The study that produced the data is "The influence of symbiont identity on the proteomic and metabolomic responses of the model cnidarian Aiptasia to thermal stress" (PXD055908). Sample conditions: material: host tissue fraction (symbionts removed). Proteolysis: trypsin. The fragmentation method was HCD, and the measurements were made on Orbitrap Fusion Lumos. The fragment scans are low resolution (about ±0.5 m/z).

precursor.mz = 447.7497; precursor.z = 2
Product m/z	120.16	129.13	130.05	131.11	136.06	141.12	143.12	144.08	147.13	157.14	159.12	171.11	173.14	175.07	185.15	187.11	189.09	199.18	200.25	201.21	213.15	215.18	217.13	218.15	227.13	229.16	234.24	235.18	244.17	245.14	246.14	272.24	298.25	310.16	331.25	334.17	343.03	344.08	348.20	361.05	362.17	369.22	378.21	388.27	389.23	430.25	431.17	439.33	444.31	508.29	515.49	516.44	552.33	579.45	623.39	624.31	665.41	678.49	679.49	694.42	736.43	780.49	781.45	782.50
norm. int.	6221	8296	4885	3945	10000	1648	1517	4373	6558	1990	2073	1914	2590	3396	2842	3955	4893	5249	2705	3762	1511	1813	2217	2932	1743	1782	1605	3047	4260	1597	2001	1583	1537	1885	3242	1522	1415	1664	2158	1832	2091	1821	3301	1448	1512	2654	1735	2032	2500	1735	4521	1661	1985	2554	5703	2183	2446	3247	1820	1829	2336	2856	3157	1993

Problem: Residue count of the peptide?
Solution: A total of 8 residues.

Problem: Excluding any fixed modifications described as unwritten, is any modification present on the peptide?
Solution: No modifications to list.

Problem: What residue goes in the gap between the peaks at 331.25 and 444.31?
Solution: The interval measures 113.06 and matches leucine or isoleucine (L/I), residue mass 113.08.

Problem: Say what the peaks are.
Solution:
mz,ion
136.06,imm(Y)
129.13,y1-H2O
147.13,y1
199.18,b2-H2O
189.09,a2
515.49,y5
678.49,y6
331.25,y3
218.15,y2
444.31,y4
217.13,b2
362.17,b3-H2O
679.49,y6 isotope
516.44,y5 isotope

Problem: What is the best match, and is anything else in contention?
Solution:
  DTYAILAK, probability 0.99

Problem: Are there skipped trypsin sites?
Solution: Missed cleavages: none.

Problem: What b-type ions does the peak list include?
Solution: b2.

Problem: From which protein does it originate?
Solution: PX domain-containing protein (A0A913XGQ7), residues 356 to 363.

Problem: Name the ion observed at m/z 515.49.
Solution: The peak at m/z 515.49 comes from y5, that is, the last 5 residues (AILAK), charge 1+.